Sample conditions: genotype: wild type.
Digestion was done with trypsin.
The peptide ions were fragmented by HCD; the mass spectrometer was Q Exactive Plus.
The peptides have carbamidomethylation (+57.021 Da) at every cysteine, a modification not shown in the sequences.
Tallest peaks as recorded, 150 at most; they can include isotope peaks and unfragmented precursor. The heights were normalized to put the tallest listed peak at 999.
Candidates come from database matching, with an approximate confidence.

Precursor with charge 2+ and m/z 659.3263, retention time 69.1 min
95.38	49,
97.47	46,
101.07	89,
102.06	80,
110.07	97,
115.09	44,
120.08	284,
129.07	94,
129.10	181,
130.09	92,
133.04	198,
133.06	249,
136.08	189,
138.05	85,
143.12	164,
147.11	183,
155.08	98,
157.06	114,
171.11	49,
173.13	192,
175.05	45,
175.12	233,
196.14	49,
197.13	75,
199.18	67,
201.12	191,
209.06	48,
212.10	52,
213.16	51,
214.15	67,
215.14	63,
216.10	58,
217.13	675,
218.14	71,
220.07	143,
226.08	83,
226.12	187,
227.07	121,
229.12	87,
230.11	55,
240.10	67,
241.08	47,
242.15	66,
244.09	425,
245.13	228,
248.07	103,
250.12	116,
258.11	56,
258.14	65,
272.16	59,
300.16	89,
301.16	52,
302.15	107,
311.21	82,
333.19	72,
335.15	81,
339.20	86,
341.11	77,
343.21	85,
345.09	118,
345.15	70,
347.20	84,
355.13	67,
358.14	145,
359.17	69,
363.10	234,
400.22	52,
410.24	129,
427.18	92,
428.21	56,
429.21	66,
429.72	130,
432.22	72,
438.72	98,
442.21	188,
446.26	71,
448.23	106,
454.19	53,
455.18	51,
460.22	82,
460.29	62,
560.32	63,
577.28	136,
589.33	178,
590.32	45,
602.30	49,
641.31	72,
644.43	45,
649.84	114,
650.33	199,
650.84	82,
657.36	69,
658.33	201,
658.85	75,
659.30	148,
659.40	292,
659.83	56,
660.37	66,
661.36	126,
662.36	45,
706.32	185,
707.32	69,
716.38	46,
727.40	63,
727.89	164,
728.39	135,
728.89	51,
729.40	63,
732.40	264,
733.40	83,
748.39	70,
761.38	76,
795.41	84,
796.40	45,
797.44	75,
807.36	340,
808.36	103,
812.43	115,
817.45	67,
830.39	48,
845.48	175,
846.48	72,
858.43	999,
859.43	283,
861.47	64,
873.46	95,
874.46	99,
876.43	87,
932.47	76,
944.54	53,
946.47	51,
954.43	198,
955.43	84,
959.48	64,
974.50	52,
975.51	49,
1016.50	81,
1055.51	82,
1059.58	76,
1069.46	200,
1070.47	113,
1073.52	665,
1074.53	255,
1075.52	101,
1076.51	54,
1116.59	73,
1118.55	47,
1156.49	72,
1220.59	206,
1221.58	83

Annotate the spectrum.
m/z 175.12: y(1) +R
m/z 347.20: y(3) +AT
m/z 460.29: y(4) +L
m/z 589.33: y(5) +E
m/z 761.38: y(7) +GD
m/z 858.43: y(8) +P
m/z 429.72: y(8)(2+)
m/z 959.48: y(9) +T
m/z 1016.50: y(10) +G
m/z 1073.52: y(11) +G
m/z 1220.59: y(12) +F
m/z 245.13: b(2) +PF
m/z 302.15: b(3) +G
m/z 359.17: b(4) +G
m/z 460.22: b(5) +T
m/z 1055.51: y(11)-H2O
m/z 442.21: b(5)-H2O
m/z 217.13: a(2)
m/z 432.22: a(5)
m/z 216.10: internal GGT
m/z 102.06: immonium E
m/z 120.08: immonium F
m/z 218.14: a(2) isotope
m/z 859.43: y(8) isotope
m/z 1074.53: y(11) isotope
m/z 1075.52: y(11) 2nd isotope

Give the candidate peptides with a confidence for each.
PFGGTPGDELATR
Confidence: confident

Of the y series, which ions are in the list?
y1, y3, y4, y5, y7, y8, y9, y10, y11 and y12.

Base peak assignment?
m/z 858.43 is assigned as y(8), that is, the last 8 residues (PGDELATR), charge 1+.

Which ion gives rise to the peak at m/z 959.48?
Peak m/z 959.48 -> y(9): the last 9 residues (TPGDELATR), charge 1+.